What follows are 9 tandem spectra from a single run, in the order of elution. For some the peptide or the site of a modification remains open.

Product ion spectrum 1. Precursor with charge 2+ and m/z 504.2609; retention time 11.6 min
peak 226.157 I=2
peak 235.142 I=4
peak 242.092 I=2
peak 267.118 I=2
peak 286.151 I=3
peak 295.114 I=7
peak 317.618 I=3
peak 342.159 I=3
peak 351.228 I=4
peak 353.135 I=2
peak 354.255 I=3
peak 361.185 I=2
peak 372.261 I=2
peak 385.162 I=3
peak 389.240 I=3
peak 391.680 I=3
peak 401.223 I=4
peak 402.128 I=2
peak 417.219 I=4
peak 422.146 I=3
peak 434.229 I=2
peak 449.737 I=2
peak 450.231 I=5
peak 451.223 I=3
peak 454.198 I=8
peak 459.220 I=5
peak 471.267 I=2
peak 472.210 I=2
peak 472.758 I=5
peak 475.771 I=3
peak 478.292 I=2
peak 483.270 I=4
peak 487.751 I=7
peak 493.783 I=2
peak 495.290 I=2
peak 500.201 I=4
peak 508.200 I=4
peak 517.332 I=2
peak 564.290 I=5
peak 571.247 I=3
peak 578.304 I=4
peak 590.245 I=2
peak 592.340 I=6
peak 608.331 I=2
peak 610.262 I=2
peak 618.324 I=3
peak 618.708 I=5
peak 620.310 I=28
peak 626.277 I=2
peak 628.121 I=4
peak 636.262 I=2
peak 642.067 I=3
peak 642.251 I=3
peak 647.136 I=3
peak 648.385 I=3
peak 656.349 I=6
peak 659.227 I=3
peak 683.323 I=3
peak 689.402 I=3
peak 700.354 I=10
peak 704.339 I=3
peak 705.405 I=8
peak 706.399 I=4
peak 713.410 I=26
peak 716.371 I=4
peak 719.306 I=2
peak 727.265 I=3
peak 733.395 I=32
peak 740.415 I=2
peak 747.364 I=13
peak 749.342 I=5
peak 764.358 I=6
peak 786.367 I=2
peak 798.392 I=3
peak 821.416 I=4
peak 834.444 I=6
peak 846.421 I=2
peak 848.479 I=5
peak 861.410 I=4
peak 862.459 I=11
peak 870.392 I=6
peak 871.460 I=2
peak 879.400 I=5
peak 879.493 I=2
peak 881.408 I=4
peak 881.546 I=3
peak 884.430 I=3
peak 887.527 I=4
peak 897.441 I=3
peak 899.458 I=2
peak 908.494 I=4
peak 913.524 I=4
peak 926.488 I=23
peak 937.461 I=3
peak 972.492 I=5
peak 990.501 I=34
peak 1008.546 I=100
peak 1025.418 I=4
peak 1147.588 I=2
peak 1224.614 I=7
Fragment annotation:
ion	m/z
y3 +KPK	372.261
y6 +GFH	713.410
b2 +M[Oxidation]F	295.114
b5 +GFH	636.262
b6 +K	764.358
b7 +P	861.410
y2-H2O	226.157
b6-CH4SO	700.354
a2	267.118
Match: M[Oxidation]FGFHKPK (90%)

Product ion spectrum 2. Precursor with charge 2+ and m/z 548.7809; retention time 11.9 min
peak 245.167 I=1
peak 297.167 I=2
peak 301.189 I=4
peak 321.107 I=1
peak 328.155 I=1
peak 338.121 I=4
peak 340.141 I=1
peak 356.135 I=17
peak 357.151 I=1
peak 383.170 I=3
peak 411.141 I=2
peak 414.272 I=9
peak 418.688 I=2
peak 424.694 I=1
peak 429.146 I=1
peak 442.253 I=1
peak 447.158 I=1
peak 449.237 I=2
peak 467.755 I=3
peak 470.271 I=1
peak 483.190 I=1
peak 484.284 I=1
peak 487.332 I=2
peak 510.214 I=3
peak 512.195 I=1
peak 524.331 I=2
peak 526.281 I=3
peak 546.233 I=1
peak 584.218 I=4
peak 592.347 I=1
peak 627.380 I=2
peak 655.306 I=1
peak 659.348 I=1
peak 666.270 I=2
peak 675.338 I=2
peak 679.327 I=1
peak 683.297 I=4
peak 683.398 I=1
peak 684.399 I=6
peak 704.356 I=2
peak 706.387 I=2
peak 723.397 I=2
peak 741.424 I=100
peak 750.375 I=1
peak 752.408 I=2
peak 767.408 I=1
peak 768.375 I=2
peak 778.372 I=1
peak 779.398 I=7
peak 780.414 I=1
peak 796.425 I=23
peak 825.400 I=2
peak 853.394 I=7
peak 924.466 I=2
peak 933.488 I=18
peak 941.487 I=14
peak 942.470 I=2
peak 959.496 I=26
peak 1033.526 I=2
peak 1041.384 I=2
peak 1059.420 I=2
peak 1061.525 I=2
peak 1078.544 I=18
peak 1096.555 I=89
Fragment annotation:
ion	m/z
y6	741.424
y8 +SM	959.496
b3 +HSM	356.135
y8-H2O	941.487
y8-NH3	942.470
parent	1096.555
internal AHM	340.141
Match: HSMKAHMVR (30%)

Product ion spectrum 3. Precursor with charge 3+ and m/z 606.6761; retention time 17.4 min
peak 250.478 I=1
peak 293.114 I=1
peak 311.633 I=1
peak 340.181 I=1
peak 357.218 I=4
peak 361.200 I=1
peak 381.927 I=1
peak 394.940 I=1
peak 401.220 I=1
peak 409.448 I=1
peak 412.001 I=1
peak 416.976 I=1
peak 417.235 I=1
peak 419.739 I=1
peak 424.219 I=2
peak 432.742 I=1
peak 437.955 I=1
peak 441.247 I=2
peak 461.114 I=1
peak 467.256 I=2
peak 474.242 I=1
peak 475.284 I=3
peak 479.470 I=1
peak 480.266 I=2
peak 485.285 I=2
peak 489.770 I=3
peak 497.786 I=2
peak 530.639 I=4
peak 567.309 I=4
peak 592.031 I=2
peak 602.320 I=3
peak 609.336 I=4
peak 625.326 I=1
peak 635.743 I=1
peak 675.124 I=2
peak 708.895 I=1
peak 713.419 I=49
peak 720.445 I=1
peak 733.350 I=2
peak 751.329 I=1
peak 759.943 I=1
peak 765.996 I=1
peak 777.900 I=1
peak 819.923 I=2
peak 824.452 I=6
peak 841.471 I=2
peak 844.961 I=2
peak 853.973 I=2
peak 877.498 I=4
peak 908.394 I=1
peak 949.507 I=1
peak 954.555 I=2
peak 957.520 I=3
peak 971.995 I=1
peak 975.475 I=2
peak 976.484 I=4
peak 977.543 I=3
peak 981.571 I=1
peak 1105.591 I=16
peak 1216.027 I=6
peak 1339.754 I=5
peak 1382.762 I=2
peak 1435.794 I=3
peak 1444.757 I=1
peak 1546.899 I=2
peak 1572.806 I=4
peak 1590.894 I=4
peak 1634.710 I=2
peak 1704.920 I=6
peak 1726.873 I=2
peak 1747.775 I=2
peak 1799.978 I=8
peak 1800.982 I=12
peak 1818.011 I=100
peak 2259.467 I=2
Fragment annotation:
ion	m/z
y6	713.419
y6++	357.218
y7 +Q	841.471
y8 +L	954.555
y11 +KEQ	1339.754
y13+++ +HL	530.639
y14 +D	1704.920
b8	977.543
b9 +Q	1105.591
b12 +PLE	1444.757
y7-NH3	824.452
y12-NH3	1435.794
b7-NH3++	424.219
b8-H2O++	480.266
parent	1818.011
internal QLQP	467.256
internal PLEQV	567.309
Match: IDHLKEQLQPLEQVK (90%)

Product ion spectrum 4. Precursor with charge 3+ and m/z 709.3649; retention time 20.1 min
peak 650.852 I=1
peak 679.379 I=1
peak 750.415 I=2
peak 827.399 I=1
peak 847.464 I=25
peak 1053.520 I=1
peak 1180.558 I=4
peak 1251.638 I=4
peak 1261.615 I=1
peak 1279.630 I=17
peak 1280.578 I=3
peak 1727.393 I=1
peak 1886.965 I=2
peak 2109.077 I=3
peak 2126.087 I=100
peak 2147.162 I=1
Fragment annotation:
ion	m/z
y5	679.379
y6 +A	750.415
y7 +P	847.464
y17	1886.965
b11	1180.558
b12 +V	1279.630
b12-H2O	1261.615
a12	1251.638
parent	2126.087
Match: [Gln->pyro-Glu]-QKNDEKTPQGAVPAYLLDR (90%)

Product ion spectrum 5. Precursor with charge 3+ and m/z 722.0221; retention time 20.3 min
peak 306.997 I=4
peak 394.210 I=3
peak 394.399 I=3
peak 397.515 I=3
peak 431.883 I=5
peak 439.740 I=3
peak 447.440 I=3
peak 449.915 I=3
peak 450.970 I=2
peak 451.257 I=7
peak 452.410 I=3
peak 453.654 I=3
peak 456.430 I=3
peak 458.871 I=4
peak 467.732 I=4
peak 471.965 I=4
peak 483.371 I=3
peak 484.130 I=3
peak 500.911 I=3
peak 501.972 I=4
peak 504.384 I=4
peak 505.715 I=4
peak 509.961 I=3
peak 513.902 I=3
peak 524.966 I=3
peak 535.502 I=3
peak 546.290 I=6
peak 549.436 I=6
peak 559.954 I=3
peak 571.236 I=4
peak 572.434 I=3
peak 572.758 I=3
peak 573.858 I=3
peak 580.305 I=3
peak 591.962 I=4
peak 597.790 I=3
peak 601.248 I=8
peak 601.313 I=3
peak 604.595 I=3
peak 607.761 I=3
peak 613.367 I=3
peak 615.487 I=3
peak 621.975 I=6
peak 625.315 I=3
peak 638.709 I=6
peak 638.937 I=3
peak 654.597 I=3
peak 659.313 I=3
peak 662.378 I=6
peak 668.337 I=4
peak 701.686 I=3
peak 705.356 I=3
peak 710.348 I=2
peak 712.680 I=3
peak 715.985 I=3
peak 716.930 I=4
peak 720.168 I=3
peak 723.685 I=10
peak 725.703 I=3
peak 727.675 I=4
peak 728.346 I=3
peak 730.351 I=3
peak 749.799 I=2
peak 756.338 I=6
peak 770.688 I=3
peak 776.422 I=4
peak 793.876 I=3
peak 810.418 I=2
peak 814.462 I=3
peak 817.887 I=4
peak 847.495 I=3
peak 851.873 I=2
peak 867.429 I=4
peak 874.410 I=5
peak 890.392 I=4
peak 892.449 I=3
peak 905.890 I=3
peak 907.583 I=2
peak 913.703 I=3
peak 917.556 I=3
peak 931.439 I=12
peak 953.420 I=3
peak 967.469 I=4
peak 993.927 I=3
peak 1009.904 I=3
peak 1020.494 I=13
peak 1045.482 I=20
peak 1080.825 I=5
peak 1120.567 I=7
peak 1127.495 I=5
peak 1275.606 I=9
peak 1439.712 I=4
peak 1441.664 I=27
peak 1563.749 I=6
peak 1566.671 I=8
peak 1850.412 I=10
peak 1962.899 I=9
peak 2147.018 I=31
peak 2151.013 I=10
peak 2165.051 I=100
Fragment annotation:
ion	m/z
y3 +YLR	451.257
y4 +E	580.305
y6 +FM[Oxidation]	874.410
y7 +G	931.439
y8 +N	1045.482
b5	662.378
b6 +N	776.422
b8 +ED	1020.494
y7-CH4SO	867.429
y9-NH3	1127.495
b12-H2O++	710.348
Match: KKEYLNEDVNGFM[Oxidation]EYLR (90%)

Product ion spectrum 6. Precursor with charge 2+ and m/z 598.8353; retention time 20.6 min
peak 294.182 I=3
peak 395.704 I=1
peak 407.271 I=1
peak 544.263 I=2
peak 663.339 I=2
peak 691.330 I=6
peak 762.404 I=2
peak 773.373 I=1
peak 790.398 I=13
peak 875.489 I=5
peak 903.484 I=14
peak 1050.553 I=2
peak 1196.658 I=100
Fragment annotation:
ion	m/z
y2 +FK	294.182
y3 +I	407.271
b5	544.263
b6 +F	691.330
b7 +V	790.398
b7++	395.704
b8 +I	903.484
b9 +F	1050.553
b7-NH3	773.373
a6	663.339
a7	762.404
a8	875.489
parent	1196.658
Match: MRGQAFVIFK (99%)

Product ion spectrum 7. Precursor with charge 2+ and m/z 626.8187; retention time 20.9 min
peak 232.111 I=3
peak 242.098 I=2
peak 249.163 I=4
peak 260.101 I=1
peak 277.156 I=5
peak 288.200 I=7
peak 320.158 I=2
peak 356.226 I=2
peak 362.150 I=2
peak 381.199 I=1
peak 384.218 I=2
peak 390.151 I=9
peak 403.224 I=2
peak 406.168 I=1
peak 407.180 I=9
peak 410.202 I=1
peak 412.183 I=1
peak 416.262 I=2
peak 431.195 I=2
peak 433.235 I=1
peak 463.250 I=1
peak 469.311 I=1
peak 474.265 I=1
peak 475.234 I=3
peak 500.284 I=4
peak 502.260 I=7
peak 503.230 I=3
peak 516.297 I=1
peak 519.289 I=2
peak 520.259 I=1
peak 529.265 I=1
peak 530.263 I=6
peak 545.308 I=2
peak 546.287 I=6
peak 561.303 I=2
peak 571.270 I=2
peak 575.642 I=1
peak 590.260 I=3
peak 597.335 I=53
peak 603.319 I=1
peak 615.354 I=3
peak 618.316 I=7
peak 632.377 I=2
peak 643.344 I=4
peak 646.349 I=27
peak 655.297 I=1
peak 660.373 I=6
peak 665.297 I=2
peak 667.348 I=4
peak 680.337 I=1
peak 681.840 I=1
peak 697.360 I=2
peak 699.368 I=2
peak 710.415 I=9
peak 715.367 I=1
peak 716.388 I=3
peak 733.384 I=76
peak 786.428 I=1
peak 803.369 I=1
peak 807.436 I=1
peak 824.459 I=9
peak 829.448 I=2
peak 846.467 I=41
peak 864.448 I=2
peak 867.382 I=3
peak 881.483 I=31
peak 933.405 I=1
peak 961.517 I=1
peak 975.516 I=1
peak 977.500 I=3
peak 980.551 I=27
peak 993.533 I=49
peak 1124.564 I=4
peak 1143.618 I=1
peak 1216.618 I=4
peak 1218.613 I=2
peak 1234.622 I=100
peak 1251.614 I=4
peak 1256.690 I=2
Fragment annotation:
ion	m/z
y3 +LQR	416.262
y4 +E	545.308
y5 +T	646.349
y6 +S	733.384
y7 +L	846.467
y8 +F	993.533
y9 +M	1124.564
b3 +QMF	407.180
b4 +L	520.259
y6-H2O	715.367
y7-NH3	829.448
y8-H2O	975.516
b2-H2O	242.098
b3-NH3	390.151
b4-NH3	503.230
b5-NH3	590.260
a2	232.111
parent-NH3++	618.316
Match: QMFLSTELQR (99%)

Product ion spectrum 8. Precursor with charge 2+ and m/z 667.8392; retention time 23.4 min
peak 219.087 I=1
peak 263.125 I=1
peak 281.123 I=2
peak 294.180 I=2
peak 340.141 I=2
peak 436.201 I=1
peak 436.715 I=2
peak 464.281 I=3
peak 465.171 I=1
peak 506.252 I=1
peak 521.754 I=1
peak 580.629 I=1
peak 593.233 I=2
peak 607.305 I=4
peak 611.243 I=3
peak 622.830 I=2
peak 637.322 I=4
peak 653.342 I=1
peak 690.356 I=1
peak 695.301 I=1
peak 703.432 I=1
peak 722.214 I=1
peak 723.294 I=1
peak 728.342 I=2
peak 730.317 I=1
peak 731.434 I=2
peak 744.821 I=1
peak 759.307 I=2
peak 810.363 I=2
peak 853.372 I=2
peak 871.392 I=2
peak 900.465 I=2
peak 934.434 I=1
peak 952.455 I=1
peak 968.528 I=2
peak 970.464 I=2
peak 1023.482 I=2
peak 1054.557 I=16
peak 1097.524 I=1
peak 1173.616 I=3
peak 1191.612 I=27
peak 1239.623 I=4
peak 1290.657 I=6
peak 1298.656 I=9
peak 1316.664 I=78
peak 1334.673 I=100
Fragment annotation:
ion	m/z
y2 +FK	294.180
y4 +VA	464.281
b9	871.392
b10 +V	970.464
b9-H2O	853.372
b10-H2O	952.455
b11-H2O	1023.482
parent	1334.673
Match: LPGGNEVGM[Oxidation]VAFK (90%)

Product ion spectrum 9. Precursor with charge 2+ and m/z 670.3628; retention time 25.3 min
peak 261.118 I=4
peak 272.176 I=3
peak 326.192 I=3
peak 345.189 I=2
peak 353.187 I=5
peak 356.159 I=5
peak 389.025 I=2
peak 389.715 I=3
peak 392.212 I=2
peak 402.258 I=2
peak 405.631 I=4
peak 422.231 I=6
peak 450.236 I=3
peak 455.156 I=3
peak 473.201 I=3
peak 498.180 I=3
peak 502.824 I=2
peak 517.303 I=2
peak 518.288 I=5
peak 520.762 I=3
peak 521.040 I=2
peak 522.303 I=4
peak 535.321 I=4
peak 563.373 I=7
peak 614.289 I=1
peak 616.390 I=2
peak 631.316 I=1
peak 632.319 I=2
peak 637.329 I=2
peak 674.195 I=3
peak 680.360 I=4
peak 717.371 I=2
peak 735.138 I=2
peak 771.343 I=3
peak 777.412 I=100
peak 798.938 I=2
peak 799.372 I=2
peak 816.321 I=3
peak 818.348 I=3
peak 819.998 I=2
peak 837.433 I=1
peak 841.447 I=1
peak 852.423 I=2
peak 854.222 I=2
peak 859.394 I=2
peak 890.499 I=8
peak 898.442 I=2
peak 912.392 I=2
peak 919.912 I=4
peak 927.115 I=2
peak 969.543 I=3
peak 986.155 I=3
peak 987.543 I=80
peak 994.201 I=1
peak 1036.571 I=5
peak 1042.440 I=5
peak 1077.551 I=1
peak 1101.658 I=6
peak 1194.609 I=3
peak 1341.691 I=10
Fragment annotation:
ion	m/z
y4	517.303
y5 +Y	680.360
y6 +P	777.412
y7 +L	890.499
y8 +P	987.543
b3 +[Gln->pyro-Glu]-QQL	353.187
b4 +P	450.236
y8-H2O	969.543
Match: [Gln->pyro-Glu]-QQLPLPYEQLK (99%)

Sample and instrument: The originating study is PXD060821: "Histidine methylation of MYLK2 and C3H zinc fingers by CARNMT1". The study's record names Caenorhabditis elegans and Homo sapiens. Recorded for this sample: strain: Flp-In T-REx 293 (HEK293-derived). Protein digestion was performed with trypsin. Data were collected on timsTOF Pro.